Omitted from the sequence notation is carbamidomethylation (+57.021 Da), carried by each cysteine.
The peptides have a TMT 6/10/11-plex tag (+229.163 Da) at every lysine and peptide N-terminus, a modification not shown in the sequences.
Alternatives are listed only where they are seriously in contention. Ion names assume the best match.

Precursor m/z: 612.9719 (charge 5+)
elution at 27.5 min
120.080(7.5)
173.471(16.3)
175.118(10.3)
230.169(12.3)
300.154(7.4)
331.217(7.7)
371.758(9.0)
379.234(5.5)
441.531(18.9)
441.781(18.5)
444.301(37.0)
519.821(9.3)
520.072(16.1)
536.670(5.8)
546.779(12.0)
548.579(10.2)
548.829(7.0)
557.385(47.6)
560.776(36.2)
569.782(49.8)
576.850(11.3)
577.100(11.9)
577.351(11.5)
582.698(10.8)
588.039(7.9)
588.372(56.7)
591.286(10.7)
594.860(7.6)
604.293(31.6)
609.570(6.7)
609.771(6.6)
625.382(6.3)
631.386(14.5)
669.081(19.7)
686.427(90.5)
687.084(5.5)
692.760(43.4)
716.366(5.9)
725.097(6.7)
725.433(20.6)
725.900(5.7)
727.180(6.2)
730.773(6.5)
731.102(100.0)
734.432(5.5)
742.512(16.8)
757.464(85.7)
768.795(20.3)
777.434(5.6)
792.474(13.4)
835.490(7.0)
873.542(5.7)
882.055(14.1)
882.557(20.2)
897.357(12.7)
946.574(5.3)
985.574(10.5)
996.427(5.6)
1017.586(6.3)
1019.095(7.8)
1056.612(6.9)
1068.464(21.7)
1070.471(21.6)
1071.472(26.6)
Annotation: [(175.118, "y1"), (742.512, "y4"), (371.758, "y4(2+)"), (882.055, "y11(2+)"), (588.372, "y11(3+)"), (946.574, "y12(2+)"), (631.386, "y12(3+)"), (669.081, "y13(3+)"), (692.760, "y14(3+)"), (731.102, "y15(3+)"), (768.795, "y16(3+)"), (792.474, "y17(3+)"), (835.490, "y18(3+)"), (331.217, "b1"), (444.301, "b2"), (557.385, "b3"), (686.427, "b4"), (757.464, "b5"), (985.574, "b7"), (1056.612, "b8"), (873.542, "y11-NH3(2+)"), (609.570, "parent-NH3(5+)"), (300.154, "int AID"), (230.169, "tag ion"), (609.771, "parent-NH3(5+) isotope"), (882.557, "y11(2+) isotope")]
Likeliest peptide: TLLEAIDAIEPPKRPTDKPLR 99%
Modifications: only the fixed ones
Matched intensity: 58%
Cleavages seen: 12 of 20
Source protein: Elongation factor 1-alpha (CTHT_0012210, G0S136)
Protein positions: 226-246
Species: Chaetomium thermophilum
Measured neutral mass: 3059.823 Da

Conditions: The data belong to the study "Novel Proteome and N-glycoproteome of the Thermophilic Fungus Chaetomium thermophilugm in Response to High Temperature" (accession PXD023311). Sample organism: Thermochaetoides thermophila. Sample conditions: strain: CGMCC 3.17990; material: mycelium; medium: CCM medium; time: 3 days growth; temperature: 30, 50 and 55 °C mixed in one TMT set; fraction: 18. Digestion protease: trypsin. Instrument: Q Exactive Plus (fragmentation by HCD).